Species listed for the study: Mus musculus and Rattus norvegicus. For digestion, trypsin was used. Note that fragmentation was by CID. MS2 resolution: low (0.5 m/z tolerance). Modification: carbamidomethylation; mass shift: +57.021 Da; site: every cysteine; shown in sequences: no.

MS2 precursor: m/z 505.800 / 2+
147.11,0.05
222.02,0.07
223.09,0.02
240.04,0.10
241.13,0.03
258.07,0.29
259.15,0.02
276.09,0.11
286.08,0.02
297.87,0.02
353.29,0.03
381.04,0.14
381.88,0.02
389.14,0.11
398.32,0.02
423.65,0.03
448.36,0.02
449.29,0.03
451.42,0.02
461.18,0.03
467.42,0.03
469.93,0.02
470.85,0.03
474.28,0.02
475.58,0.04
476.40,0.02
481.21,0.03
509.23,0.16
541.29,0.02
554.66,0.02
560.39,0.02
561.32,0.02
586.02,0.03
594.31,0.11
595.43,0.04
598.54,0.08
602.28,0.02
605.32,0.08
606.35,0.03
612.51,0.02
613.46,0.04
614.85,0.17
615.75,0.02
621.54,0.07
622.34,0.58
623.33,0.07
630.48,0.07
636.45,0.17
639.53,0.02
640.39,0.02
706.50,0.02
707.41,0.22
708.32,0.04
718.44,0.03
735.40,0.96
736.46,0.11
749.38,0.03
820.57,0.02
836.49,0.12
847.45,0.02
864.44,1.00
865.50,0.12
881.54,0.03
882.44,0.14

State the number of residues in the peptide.
8 residues in total.

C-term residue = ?
Lysine, written K.

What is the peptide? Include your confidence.
(-17.03)-QLRQLLEK (confidence 98%)

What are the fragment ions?
147.11 is y1; 258.07 is y2-H2O; 276.09 is y2; 353.29 is a3; 381.04 is b3; 381.88 is b3 13C; 389.14 is y3; 481.21 is a4; 509.23 is b4; 594.31 is a5; 605.32 is b5-NH3; 606.35 is b5-NH3 13C; 622.34 is b5; 623.33 is b5 13C; 630.48 is y5; 707.41 is a6; 718.44 is b6-NH3; 735.40 is b6; 736.46 is b6 13C; 836.49 is a7; 847.45 is b7-NH3; 864.44 is b7; 865.50 is b7 13C; 881.54 is y7-H2O; 882.44 is y7-NH3

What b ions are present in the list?
b3, b4, b5, b6 and b7.

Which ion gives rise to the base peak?
m/z 864.44 corresponds to b7, i.e. the first 7 residues (QLRQLLE), charge 1+.